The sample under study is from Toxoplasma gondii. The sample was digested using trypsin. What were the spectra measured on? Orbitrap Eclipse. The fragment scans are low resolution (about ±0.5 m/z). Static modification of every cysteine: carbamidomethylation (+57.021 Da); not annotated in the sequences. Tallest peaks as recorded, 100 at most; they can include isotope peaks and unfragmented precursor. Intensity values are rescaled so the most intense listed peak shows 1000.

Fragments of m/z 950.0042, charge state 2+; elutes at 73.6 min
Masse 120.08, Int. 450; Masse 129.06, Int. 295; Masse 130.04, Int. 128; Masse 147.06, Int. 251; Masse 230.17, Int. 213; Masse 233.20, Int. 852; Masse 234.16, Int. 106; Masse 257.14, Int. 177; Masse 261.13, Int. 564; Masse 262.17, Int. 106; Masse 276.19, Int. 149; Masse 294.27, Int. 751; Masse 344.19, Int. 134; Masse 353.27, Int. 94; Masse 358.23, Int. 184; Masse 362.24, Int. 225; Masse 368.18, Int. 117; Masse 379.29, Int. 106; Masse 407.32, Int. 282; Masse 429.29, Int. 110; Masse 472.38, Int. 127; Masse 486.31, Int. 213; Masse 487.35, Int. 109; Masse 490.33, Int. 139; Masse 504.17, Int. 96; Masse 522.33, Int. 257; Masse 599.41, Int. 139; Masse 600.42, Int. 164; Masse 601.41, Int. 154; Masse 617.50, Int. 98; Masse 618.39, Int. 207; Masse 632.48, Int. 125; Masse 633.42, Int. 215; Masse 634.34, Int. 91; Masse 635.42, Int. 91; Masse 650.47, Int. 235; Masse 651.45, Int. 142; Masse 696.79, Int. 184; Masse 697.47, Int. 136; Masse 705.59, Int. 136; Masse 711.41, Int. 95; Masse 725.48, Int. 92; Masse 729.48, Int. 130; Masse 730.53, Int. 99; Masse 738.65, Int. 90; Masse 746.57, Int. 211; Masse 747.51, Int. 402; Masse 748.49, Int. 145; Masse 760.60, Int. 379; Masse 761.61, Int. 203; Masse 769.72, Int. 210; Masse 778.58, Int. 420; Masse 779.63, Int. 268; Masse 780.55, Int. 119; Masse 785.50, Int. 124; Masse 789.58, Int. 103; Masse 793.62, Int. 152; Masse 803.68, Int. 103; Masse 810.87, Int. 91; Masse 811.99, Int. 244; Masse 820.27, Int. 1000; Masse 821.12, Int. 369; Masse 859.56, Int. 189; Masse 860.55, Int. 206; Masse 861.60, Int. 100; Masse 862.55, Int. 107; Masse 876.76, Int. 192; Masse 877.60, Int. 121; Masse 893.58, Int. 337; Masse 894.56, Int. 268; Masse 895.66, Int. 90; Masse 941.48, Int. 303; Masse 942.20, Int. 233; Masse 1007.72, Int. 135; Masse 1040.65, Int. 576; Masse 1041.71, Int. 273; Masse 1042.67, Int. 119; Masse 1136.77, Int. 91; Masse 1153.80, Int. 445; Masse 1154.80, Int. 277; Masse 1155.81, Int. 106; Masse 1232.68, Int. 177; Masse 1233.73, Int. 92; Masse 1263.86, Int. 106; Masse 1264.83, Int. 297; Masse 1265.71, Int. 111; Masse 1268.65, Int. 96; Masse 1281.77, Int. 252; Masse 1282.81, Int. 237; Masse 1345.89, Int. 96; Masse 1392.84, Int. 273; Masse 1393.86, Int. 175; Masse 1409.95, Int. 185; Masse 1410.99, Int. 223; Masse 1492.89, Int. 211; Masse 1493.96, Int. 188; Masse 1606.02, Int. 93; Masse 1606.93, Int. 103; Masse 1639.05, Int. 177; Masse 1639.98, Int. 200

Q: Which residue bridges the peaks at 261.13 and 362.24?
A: The residue matching the gap of 101.11 is threonine (T), residue mass 101.05.

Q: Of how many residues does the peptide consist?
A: A total of 15 residues.

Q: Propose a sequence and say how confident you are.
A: FITQQQLFDKQDIFK (prob. 99%)

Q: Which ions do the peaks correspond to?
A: 147.06: y1; 233.20: a2; 261.13: b2; 276.19: y2-H2O; 294.27: y2; 344.19: b3-H2O; 362.24: b3; 407.32: y3; 472.38: b4-H2O; 490.33: b4; 522.33: y4; 600.42: b5-H2O; 618.39: b5; 633.42: y5-NH3; 634.34: y5-NH3 iso1; 650.47: y5; 705.59: y11++; 729.48: b6-NH3; 746.57: b6; 760.60: y12-H2O++ or y6-H2O; 769.72: y12++; 778.58: y6; 779.63: y6 iso1; 820.27: y13++; 859.56: b7; 876.76: y14++; 893.58: y7; 941.48: prec-H2O++; 1040.65: y8; 1041.71: y8 iso1; 1153.80: y9; 1154.80: y9 iso1; 1232.68: b10-NH3; 1233.73: b10-NH3 iso1; 1281.77: y10; 1282.81: y10 iso1; 1392.84: y11-NH3; 1393.86: y11-NH3 iso1; 1409.95: y11; 1492.89: b12; 1493.96: b12 iso1; 1606.02: b13; 1606.93: b13 iso1; 1639.05: y13; 1639.98: y13 iso1

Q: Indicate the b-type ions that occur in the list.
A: b2, b3, b4, b5, b6, b7, b12 and b13.

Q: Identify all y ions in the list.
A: y1, y2, y3, y4, y5, y6, y7, y8, y9, y10, y11, y12, y13 and y14.

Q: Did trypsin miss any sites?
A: Cleavage was missed after K10, for a total of 1.